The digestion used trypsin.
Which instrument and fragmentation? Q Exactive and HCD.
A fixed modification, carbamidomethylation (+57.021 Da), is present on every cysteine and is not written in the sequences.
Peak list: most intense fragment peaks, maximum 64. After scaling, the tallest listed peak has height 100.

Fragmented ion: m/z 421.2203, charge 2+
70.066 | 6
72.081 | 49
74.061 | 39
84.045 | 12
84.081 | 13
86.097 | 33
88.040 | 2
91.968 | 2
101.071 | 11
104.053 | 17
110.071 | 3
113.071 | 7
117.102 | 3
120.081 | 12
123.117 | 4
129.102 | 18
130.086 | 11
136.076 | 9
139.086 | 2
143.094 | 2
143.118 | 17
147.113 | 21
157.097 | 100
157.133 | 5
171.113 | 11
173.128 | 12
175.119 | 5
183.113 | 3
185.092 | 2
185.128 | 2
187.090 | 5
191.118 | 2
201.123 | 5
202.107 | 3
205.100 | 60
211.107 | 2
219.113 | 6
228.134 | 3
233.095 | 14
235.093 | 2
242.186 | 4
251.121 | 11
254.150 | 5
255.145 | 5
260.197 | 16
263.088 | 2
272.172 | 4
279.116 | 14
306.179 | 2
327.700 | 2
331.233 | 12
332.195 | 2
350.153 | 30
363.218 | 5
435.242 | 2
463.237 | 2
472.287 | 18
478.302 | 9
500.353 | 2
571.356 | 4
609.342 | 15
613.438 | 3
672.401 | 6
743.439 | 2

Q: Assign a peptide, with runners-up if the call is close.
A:
1. TMMFALK (0.98)

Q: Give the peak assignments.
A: {"74.061": "a1", "84.081": "immonium K-NH3", "86.097": "immonium L/I", "104.053": "immonium M", "120.081": "immonium F", "129.102": "y1-H2O", "130.086": "y1-NH3", "147.113": "y1", "205.100": "a2", "233.095": "b2", "242.186": "y2-H2O", "260.197": "y2", "331.233": "y3", "332.195": "internal-FAL", "350.153": "internal-MFA", "463.237": "internal-MFAL", "478.302": "y4", "609.342": "y5"}
Probable co-eluting peptide: VATVSLPR (2+, m/z 421.76): b2 171.113, y1 175.119, y2 272.172, y4 472.287, y5 571.356, y6 672.401, y7 743.439